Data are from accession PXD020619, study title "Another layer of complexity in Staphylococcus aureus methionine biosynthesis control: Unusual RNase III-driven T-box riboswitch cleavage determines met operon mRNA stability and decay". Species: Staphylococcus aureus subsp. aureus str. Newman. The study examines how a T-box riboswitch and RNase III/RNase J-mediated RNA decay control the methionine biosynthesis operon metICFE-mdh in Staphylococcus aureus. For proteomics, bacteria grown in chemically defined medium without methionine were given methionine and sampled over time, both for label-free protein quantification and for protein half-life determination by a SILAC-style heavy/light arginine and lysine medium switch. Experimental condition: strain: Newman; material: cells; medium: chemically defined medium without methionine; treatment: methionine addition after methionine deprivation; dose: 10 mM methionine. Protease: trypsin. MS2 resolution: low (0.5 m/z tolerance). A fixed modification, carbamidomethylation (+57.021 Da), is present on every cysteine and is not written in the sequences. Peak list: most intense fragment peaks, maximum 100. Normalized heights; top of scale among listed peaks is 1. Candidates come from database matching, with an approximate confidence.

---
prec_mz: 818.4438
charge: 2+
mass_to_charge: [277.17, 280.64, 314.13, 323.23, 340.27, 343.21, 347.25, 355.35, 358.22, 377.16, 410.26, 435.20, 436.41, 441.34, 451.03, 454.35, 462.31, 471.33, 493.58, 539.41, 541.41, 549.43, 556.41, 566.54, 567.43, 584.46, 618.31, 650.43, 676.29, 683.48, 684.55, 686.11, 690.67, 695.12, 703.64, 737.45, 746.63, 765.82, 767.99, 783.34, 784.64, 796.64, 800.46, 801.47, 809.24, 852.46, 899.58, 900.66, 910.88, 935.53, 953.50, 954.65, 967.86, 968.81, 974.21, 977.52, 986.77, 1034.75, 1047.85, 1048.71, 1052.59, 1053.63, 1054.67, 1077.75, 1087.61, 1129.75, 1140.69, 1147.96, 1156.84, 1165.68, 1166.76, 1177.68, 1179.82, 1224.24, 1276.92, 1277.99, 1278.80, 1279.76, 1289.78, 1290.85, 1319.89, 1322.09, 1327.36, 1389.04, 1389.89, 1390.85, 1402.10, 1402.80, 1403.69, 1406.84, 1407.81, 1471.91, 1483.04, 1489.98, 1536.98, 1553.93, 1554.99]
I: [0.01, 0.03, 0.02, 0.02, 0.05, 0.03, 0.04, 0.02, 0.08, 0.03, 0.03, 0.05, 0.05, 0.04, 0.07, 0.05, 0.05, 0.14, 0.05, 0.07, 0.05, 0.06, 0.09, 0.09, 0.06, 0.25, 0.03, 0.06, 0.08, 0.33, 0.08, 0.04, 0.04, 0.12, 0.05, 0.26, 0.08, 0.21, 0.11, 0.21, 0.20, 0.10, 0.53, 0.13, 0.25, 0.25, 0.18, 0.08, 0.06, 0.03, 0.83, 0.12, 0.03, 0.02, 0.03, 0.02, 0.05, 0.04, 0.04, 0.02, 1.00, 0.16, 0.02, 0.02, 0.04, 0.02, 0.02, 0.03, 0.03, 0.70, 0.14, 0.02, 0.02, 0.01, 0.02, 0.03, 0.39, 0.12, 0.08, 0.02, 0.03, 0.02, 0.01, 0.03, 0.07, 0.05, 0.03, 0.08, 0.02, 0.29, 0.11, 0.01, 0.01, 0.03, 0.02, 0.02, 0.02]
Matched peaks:
- 340.27: b3-H2O
- 347.25: y3
- 358.22: b3
- 454.35: b4-NH3
- 462.31: y4
- 471.33: b4
- 549.43: y5
- 556.41: a5
- 566.54: b5-H2O
- 584.46: b5
- 650.43: y6
- 683.48: b6
- 684.55: b6 isotope
- 695.12: y13-H2O++
- 737.45: y7
- 767.99: y14++
- 784.64: b7
- 852.46: y8
- 899.58: b8
- 900.66: b8 isotope
- 935.53: y9-H2O
- 953.50: y9
- 954.65: y9 isotope
- 986.77: b9
- 1052.59: y10
- 1053.63: y10 isotope
- 1087.61: b10
- 1156.84: b11-H2O
- 1165.68: y11
- 1166.76: y11 isotope
- 1278.80: y12
- 1279.76: y12 isotope
- 1289.78: b12
- 1290.85: b12 isotope
- 1402.80: b13
- 1403.69: b13 isotope
- 1406.84: y13
- 1407.81: y13 isotope
- 1471.91: b14-H2O
- 1489.98: b14
Proposed sequence: TKQIIVTDSTSDLSK (0.99)
Calculated monoisotopic mass: 1634.8727 Da; Matched intensity: 68%; Cleavages seen: 14 of 14